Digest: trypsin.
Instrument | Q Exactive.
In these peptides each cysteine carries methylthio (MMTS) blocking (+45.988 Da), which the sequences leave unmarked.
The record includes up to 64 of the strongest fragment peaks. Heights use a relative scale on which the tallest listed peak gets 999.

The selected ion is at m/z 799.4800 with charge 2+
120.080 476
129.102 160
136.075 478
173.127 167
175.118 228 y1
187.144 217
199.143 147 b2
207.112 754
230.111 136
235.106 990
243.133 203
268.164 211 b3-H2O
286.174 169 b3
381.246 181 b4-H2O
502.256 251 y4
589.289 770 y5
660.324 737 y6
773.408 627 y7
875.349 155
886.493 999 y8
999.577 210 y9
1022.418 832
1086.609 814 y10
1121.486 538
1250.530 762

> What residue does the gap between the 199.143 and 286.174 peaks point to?
The two peaks differ by 87.031; this matches serine (S), residue mass 87.032.

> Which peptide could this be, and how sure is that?
VVSLLSILIASPTER (0.99)